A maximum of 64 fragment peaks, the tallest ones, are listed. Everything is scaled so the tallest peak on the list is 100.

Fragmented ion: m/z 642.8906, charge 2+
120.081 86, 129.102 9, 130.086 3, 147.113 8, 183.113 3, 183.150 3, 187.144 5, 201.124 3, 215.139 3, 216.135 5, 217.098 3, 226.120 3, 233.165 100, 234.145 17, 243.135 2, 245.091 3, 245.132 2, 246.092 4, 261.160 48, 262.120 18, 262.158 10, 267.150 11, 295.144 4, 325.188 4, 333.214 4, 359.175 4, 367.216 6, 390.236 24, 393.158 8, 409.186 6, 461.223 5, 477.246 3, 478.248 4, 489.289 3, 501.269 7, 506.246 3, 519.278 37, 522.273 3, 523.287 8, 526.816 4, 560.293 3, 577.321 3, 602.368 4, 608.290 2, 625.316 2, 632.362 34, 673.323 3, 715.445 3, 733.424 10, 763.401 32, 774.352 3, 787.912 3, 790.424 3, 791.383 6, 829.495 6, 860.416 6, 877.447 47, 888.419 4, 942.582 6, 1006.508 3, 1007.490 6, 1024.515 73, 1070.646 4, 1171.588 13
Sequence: LTQLNLLWGVK (90%)
Molecular formula: C61H101N15O15; Monoisotopic mass: 1283.7602 Da; Precursor error: +5.0 ppm; Matched intensity: 7%; Bonds covered: 7 of 10; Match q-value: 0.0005; Protein match: Pyruvate kinase (Celly_1256, F0RGQ5); Residues: 410-420; Organism: Cellulophaga lytica; Precursor neutral mass: 1283.767 Da; Stretches of unproven order: L1-T2, W8-V10
Labelled peaks: 129.102 -> y1-18, 130.086 -> y1-17, 147.113 -> y1, 187.144 -> a2, 215.139 -> b2, 325.188 -> b3-18, 489.289 -> y4, 602.368 -> y5, 715.445 -> y6, 829.495 -> y7, 942.582 -> y8, 1070.646 -> y9

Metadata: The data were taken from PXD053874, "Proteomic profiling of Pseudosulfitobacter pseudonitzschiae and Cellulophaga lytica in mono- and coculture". Species listed for the study: Cellulophaga lytica and Pseudosulfitobacter pseudonitzschiae. Cells harvested from RMAR agar plates, lysed in SDS/DTT buffer by sonication, digested using protein aggregation capture on microparticles; nano-LC (nLC1000) Orbitrap Exploris 480 data-dependent MS/MS, label-free quantification with MaxQuant. Digested with trypsin. Mass spectrometer: Orbitrap Exploris 480. Fragmentation method: HCD.